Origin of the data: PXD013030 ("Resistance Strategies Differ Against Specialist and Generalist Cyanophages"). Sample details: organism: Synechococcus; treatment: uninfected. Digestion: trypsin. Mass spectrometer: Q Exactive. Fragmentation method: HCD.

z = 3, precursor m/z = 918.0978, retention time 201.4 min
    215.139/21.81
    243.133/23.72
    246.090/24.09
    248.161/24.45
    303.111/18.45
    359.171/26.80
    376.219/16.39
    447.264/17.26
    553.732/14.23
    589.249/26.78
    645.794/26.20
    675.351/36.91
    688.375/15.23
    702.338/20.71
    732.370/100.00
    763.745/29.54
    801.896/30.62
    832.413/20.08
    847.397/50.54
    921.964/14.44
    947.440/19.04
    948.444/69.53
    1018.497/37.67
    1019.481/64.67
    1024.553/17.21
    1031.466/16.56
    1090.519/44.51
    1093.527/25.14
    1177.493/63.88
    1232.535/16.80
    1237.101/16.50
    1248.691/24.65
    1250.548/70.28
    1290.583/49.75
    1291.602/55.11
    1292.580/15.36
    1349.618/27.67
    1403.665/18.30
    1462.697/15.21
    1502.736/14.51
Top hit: NMITGAAQM[+15.9949]DGAILVC[+57.0215]AATDGPMAQTK
Confidence: 0.98
Formula: C112H190N32O40S4
Precursor mass error: +0.6 ppm
Matched intensity: 62%
Bond coverage: 14 of 26
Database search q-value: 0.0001
Precursor neutral mass: 2751.272 Da
Stretches of unproven order: N1-M2, T4-A12, P22-A24, T26-K27
Fragment ions:
| m/z | ion |
|---|---|
| 732.370 | y7 |
| 1250.548 | y12 |
| 948.444 | y9 |
| 1019.481 | y10 |
| 1177.493 | b12 |
| 847.397 | y8 |
| 1290.583 | b13 |
| 1090.519 | y11 |
| 675.351 | y6 |
| 1349.618 | y13 |
| 359.171 | b3 |
| 248.161 | y2 |
| 246.090 | b2 |
| 215.139 | IT internal |
| 303.111 | C[+57.0215]AA internal |
| 1403.665 | b14 |
| 1232.535 | y12-H2O |
| 376.219 | y3 |
| 1462.697 | y14 |
| 1502.736 | b15 |